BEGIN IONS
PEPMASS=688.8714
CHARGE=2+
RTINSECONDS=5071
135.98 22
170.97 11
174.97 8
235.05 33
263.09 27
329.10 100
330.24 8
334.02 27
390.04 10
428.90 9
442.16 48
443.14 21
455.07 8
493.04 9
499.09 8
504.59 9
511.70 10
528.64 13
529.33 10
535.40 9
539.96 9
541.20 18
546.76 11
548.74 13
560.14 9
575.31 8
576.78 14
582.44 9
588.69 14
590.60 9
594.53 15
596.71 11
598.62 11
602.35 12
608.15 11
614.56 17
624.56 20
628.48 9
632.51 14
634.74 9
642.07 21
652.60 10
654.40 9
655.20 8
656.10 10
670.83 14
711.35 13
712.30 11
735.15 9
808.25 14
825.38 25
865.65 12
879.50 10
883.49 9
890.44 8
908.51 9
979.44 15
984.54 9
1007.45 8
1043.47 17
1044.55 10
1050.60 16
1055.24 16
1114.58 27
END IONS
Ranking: {"VYAAM(+15.99)NGLVLPGR": "99%"}
Mods: oxidation on M5 | Calculated monoisotopic mass: 1375.7282 Da | Precursor mass error: +0.0 ppm | Matched intensity: 40% | Cleavages seen: 9 of 12 | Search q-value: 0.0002 | Protein: Malic enzyme (NAD-binding) (maeA, Q0K6Z3) | Measured neutral mass: 1375.728 Da | Order not fixed by the main ion series: V1-Y2, A4-M5, P11-G12
Annotation: {"y1 +R": 174.97, "y3 +PG": 329.10, "y4 +L": 442.16, "y5 +V": 541.20, "y6 +L": 654.40, "y7 +G": 711.35, "y8 +N": 825.38, "y10 +AM(+15.99)": 1043.47, "y11 +A": 1114.58, "b2 +VY": 263.09, "b3 +A": 334.02, "a2": 235.05, "imm(Y)": 135.98, "y10 M+1": 1044.55}

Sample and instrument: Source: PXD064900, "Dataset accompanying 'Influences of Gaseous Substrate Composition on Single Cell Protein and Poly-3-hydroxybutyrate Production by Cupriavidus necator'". Source organism: Cupriavidus necator H16. Conditions of this sample: strain: H16 (ATCC 17699); material: cell pellet; medium: defined minimal medium DSM 55 modified. Protease: trypsin. Which instrument? Orbitrap Fusion Lumos. Low-resolution MS/MS; allow 0.5 m/z on fragment masses.